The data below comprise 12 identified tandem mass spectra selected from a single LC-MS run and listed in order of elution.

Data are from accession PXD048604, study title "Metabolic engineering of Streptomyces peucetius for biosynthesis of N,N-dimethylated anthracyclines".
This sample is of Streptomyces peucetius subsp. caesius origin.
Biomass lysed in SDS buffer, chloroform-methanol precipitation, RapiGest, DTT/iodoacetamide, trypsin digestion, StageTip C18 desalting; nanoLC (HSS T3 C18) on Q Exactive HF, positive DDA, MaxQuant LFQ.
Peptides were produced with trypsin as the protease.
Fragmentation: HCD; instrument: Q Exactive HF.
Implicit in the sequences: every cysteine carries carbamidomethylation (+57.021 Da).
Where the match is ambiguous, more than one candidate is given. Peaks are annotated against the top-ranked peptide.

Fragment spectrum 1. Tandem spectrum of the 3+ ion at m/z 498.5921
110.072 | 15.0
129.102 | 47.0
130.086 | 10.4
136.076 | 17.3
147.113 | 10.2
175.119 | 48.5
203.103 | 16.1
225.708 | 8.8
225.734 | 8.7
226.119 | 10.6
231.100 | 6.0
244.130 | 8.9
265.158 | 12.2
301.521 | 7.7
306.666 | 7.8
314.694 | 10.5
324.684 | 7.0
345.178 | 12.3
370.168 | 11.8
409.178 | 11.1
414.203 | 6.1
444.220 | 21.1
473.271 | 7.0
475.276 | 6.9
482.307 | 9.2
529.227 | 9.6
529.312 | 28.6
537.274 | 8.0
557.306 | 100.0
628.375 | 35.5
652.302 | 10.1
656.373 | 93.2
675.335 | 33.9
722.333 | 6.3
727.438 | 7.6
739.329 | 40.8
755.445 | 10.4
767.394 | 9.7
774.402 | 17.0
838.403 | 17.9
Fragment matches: 147.113 y1 +K, 409.178 y3 +M[Oxidation]D, 537.274 y4 +K, 652.302 y5 +D, 739.329 y6 +S, 370.168 y6^2, 838.403 y7 +V, 444.220 b4, 557.306 b5 +L, 656.373 b6 +V, 755.445 b7 +V, 129.102 y1-H2O, 130.086 y1-NH3, 244.130 y2-H2O, 345.178 y3-CH4SO, 473.271 y4-CH4SO, 675.335 y6-CH4SO, 774.402 y7-CH4SO, 529.312 a5
Hits:
  TREGLVVSDKM[Oxidation]DK	secure, 99%
Theoretical neutral mass: 1492.7555 Da | Share of listed intensity explained: 65% | Species: Streptomyces peucetius

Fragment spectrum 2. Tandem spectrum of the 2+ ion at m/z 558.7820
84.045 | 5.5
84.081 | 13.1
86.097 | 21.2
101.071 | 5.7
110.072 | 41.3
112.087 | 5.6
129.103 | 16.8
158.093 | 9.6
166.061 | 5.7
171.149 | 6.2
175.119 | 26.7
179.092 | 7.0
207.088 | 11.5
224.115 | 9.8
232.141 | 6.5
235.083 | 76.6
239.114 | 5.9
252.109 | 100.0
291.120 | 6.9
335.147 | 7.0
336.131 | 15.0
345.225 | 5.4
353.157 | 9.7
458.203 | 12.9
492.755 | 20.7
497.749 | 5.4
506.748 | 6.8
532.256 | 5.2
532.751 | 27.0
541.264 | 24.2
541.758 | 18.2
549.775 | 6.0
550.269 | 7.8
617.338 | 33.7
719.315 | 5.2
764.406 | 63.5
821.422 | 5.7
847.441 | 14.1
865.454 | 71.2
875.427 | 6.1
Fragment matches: 175.119 y1 +R, 232.141 y2 +G, 345.225 y3 +L, 617.338 y6 +GTN, 764.406 y7 +F, 865.454 y8 +T, 252.109 b2 +NH, 353.157 b3 +T, 158.093 y1-NH3, 847.441 y8-H2O, 492.755 y9-H2O^2, 235.083 b2-NH3, 335.147 b3-H2O, 336.131 b3-NH3, 224.115 a2, 549.775 parent-H2O^2, 550.269 parent-NH3^2, 239.114 int. HT, 86.097 immonium L/I, 110.072 immonium H, 112.087 immonium R-NH3
Hits:
  NHTFGTNLGR	secure, 99%
Theoretical neutral mass: 1115.5472 Da | Share of listed intensity explained: 74% | Species: Streptomyces peucetius

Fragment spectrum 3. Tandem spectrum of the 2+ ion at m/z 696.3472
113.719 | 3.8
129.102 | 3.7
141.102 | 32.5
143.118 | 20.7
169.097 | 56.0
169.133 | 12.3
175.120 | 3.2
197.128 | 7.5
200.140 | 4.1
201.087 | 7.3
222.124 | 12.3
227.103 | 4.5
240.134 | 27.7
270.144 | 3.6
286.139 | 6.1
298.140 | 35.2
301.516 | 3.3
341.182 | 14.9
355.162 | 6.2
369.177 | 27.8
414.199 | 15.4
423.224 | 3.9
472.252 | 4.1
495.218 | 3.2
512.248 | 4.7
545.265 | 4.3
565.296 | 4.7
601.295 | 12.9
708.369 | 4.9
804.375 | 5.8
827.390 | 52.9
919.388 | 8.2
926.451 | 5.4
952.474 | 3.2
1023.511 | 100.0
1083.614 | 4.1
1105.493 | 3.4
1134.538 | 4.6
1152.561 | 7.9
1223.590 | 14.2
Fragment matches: 472.252 y4, 601.295 y5 +E, 827.390 y7 +PE, 414.199 y7^2, 926.451 y8 +V, 1023.511 y9 +P, 1152.561 y10 +E, 1223.590 y11 +A, 169.097 b2 +AP, 240.134 b3 +A, 369.177 b4 +E, 565.296 b6 +PV, 201.087 y2-H2O, 298.140 y3-H2O, 1134.538 y10-H2O, 222.124 b3-H2O, 141.102 a2, 341.182 a4, 169.133 int. PV-CO, 197.128 int. PV, 227.103 int. EP, 423.224 int. EPVP, 512.248 int. PEER, 708.369 int. PVPEER
Hits:
  APAEPVPEERPEA	secure, 99%
Theoretical neutral mass: 1390.6729 Da | Share of listed intensity explained: 84% | Species: Streptomyces peucetius

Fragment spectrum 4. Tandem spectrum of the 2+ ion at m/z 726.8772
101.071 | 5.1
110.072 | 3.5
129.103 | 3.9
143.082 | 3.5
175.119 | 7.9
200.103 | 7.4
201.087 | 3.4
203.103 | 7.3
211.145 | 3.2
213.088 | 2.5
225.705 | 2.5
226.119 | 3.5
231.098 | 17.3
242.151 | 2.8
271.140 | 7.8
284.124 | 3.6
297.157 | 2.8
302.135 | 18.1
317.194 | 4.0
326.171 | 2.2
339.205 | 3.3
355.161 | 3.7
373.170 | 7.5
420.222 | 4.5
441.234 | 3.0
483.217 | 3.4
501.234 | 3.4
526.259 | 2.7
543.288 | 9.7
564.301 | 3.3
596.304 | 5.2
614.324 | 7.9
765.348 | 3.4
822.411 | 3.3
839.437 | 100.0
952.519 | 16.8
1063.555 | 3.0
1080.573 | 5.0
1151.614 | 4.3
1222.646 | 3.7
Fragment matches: 175.119 y1 +R, 317.194 y3 +AA, 543.288 y5 +PE, 420.222 y8^2 +PQA, 952.519 y9 +L, 1080.573 y10 +Q, 1151.614 y11 +A, 1222.646 y12 +A, 231.098 b2 +TE, 302.135 b3 +A, 373.170 b4 +A, 501.234 b5 +Q, 526.259 y5-NH3, 1063.555 y10-NH3, 213.088 b2-H2O, 284.124 b3-H2O, 355.161 b4-H2O, 483.217 b5-H2O, 596.304 b6-H2O, 203.103 a2, 143.082 int. AA, 200.103 int. AQ, 201.087 int. EA, 211.145 int. LP, 226.119 int. PQ, 242.151 int. QL, 271.140 int. AAQ, 297.157 int. PQA, 339.205 int. QLP, 101.071 immonium Q
Hits:
  TEAAQLPQAPEAAR	secure, 99%
Theoretical neutral mass: 1451.7369 Da | Share of listed intensity explained: 57% | Species: Streptomyces peucetius

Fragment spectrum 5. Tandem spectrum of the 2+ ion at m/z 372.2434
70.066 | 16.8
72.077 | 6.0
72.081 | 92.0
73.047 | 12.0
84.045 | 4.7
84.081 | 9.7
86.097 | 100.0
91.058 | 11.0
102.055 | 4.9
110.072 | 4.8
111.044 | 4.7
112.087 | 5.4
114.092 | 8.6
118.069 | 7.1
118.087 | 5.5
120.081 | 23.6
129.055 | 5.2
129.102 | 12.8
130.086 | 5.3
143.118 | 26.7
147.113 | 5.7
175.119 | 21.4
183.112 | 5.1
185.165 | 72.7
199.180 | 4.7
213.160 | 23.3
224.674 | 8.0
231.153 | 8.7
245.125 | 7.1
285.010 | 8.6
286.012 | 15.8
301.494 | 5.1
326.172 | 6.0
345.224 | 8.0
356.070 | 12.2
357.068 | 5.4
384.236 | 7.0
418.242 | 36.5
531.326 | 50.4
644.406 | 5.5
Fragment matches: 175.119 y1 +R, 418.242 y4 +GVS, 531.326 y5 +L, 644.406 y6 +L, 213.160 b2 +VL, 245.125 y2-NH3, 185.165 a2, 72.081 immonium V, 86.097 immonium L/I, 112.087 immonium R-NH3
Hits:
  VLLGVSR	probable, 95%
Theoretical neutral mass: 742.4701 Da | Share of listed intensity explained: 61%

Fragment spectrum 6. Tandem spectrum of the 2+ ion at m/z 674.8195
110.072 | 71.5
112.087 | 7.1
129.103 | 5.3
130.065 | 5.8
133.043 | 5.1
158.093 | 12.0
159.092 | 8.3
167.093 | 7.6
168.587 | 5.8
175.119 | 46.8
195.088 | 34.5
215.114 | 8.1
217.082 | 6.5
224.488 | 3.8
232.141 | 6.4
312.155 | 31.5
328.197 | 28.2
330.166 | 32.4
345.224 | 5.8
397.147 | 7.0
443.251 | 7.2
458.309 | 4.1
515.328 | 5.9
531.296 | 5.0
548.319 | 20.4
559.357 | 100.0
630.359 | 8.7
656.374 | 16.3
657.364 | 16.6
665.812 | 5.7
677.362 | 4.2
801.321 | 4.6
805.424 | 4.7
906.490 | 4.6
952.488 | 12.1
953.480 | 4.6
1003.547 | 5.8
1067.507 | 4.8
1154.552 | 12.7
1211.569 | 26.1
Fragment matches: 175.119 y1 +R, 548.319 y4 +PYL, 677.362 y5 +E, 805.424 y6 +Q, 952.488 y7 +F, 1067.507 y8 +D, 1154.552 y9 +S, 1211.569 y10 +G, 195.088 b2 +HG, 397.147 b4 +SD, 801.321 b7 +FQE, 158.093 y1-NH3, 531.296 y4-NH3, 167.093 a2, 665.812 parent-H2O^2, 110.072 immonium H, 112.087 immonium R-NH3
Hits:
  HGSDFQEPYLR	secure, 99%
Theoretical neutral mass: 1347.6208 Da | Share of listed intensity explained: 47% | Species: Streptomyces peucetius

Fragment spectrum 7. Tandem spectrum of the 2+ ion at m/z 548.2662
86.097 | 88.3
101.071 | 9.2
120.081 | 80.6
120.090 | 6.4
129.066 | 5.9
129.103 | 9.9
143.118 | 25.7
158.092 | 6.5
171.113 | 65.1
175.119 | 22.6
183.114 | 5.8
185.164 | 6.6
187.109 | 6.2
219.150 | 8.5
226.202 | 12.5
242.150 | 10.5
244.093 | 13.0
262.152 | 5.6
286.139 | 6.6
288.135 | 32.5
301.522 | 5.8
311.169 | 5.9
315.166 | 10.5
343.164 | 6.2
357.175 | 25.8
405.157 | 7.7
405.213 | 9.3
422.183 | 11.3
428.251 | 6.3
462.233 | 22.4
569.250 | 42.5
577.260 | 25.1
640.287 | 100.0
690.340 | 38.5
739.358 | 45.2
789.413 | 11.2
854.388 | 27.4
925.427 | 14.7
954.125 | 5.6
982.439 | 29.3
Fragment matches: 175.119 y1 +R, 262.152 y2 +S, 422.183 y3 +C, 569.250 y4 +F, 640.287 y5 +A, 739.358 y6 +V, 854.388 y7 +D, 925.427 y8 +A, 982.439 y9 +G, 171.113 b2 +LG, 242.150 b3 +A, 357.175 b4 +D, 158.092 y1-NH3, 405.157 y3-NH3, 143.118 a2, 101.071 int. GA-CO, 129.066 int. GA, 244.093 int. GAD, 286.139 int. ADV, 343.164 int. GADV, 86.097 immonium L/I, 120.081 immonium F
Hits:
  LGADVAFCSR	secure, 99%
Theoretical neutral mass: 1094.5179 Da | Share of listed intensity explained: 74%

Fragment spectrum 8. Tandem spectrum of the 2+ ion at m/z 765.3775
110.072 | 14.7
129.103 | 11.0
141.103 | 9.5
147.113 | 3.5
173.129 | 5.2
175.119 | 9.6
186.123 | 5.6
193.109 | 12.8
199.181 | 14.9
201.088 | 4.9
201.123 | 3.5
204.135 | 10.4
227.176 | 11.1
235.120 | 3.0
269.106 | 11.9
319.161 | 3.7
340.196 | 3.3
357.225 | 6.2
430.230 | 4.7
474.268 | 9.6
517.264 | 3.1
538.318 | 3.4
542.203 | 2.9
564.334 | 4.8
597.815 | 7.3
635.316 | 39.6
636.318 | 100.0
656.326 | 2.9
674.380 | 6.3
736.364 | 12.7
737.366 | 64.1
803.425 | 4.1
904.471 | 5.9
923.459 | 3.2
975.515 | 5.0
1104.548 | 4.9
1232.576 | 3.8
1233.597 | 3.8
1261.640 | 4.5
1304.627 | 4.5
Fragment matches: 147.113 y1 +K, 204.135 y2 +G, 319.161 y3 +D, 674.380 y6 +IEL, 1261.640 y11, 269.106 b2 +HM, 542.203 b5 +GTD, 129.103 y1-H2O, 186.123 y2-H2O, 110.072 immonium H
Hits:
  HMGTDWKIELDGK	probable, 90%
Theoretical neutral mass: 1528.7344 Da | Share of listed intensity explained: 17% | Species: Streptomyces peucetius
Probable second peptide in the scan: LLAEEATESIPTTR, charge 2, m/z 765.91; its peaks: 175.119 y1, 227.176 b2, 474.268 y4, 803.425 y7, 904.471 y8, 975.515 y9, 1104.548 y10, 1233.597 y11, 1304.627 y12

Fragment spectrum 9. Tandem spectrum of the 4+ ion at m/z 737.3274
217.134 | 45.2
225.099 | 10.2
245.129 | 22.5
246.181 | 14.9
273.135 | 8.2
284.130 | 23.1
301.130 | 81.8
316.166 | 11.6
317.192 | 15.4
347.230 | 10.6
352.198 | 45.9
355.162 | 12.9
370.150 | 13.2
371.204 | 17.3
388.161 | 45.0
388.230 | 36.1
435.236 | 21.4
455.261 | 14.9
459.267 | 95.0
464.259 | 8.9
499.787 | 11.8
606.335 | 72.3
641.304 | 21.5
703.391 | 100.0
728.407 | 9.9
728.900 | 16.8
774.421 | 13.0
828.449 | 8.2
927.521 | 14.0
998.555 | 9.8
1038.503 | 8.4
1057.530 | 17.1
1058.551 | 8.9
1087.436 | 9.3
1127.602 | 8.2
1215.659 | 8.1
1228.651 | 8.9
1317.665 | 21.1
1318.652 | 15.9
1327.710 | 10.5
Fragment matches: 317.192 y3 +AAR, 388.230 y4 +A, 459.267 y5 +A, 606.335 y6 +F, 703.391 y7 +P, 352.198 y7^2, 774.421 y8 +A, 1317.665 y13, 301.130 b2 +YH, 388.161 b3 +S, 641.304 b6 +PGV, 371.204 y4-NH3, 370.150 b3-H2O, 273.135 a2, 217.134 int. PF-CO, 225.099 int. HS, 245.129 int. PF, 316.166 int. APF, 355.162 int. PGEA
Hits:
  YHSPGVWSNSCCGHPYPGEAPFAAAAR	probable, 90%
Theoretical neutral mass: 2945.2762 Da | Share of listed intensity explained: 73% | Species: Streptomyces peucetius
Probable second peptide in the scan: RVDATLATVAETVK, charge 2, m/z 737.42; its peaks: 246.181 y2, 347.230 y3, 927.521 b9, 1127.602 b11, 1228.651 b12

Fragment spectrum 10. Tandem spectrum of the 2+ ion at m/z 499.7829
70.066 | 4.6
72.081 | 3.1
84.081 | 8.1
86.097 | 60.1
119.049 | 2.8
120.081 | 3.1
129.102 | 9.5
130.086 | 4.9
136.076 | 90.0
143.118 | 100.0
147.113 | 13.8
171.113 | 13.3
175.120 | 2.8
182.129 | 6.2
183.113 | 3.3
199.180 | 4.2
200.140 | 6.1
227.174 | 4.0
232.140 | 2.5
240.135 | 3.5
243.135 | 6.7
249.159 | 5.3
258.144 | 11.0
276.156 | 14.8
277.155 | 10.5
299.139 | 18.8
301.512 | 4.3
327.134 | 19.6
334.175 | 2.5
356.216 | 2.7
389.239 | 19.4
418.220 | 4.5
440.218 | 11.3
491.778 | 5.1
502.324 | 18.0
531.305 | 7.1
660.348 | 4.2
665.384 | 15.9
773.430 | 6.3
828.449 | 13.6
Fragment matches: 147.113 y1 +K, 276.156 y2 +E, 389.239 y3 +L, 502.324 y4 +L, 665.384 y5 +Y, 828.449 y6 +Y, 171.113 b2 +GL, 334.175 b3 +Y, 129.102 y1-H2O, 130.086 y1-NH3, 258.144 y2-H2O, 143.118 a2, 199.180 int. LL-CO, 227.174 int. LL, 243.135 int. LE, 249.159 int. LY-CO, 277.155 int. LY, 299.139 int. YY-CO, 327.134 int. YY, 356.216 int. LLE, 440.218 int. LYY, 84.081 immonium K-NH3, 86.097 immonium L/I, 136.076 immonium Y
Hits:
  GLYYLLEK	secure, 99%
Theoretical neutral mass: 997.5484 Da | Share of listed intensity explained: 87% | Species: Streptomyces peucetius

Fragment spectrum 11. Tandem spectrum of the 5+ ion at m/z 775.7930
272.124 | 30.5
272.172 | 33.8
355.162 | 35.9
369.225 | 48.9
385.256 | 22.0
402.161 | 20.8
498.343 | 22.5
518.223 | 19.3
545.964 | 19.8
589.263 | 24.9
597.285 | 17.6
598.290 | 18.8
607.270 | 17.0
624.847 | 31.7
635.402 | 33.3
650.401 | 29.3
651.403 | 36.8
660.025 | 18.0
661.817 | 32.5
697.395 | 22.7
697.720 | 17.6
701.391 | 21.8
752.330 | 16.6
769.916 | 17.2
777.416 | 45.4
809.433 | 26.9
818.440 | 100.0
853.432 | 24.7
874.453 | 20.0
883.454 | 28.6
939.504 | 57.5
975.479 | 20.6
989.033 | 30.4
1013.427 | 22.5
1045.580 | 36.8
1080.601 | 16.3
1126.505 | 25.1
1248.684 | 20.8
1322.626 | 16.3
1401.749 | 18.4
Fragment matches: 272.172 y2 +PR, 385.256 y3 +L, 498.343 y4 +L, 635.402 y5 +H, 1401.749 y13, 701.391 y13^2, 769.916 y14^2 +H, 818.440 y15^2 +P, 545.964 y15^3, 939.504 y17^2 +LE, 989.033 y18^2 +V, 1045.580 y19^2 +L, 697.395 y19^3, 607.270 b6, 809.433 y15-H2O^2, 874.453 y16-NH3^2, 355.162 b4-H2O, 518.223 b5-H2O, 589.263 b6-H2O, 752.330 b7-H2O, 272.124 int. DGV, 402.161 int. TGDQ
Hits:
  AATEYAYLTGDQTEDGVLVLEPHGEGHTATIHLLPR	probable, 90%
Theoretical neutral mass: 3873.9173 Da | Share of listed intensity explained: 58%

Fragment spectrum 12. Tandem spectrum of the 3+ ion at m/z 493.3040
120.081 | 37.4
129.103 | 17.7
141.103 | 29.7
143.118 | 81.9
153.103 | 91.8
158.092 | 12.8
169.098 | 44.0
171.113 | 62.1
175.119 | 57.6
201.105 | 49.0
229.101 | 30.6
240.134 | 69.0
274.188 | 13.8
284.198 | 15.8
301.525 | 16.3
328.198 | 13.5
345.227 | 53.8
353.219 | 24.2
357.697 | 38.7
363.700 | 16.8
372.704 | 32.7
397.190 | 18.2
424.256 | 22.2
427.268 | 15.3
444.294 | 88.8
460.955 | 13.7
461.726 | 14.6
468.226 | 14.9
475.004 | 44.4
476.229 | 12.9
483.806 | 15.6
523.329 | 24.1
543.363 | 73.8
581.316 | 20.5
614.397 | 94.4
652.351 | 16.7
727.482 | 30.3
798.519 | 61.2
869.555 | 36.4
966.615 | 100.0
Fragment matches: 175.119 y1 +R, 345.227 y3 +GL, 444.294 y4 +V, 543.363 y5 +V, 614.397 y6 +A, 727.482 y7 +L, 798.519 y8 +A, 869.555 y9 +A, 966.615 y10 +P, 483.806 y10^2, 171.113 b2 +GL, 284.198 b3 +I, 158.092 y1-NH3, 328.198 y3-NH3, 427.268 y4-NH3, 153.103 b2-H2O, 143.118 a2, 141.103 int. PA-CO, 169.098 int. PA, 201.105 int. PM-CO, 229.101 int. PM, 240.134 int. PAA, 353.219 int. PAAL, 397.190 int. PMPA, 424.256 int. PAALA, 468.226 int. PMPAA, 581.316 int. PMPAAL
Hits:
  GLIPMPAALAVVGLR	secure, 99%
Theoretical neutral mass: 1476.8850 Da | Share of listed intensity explained: 80%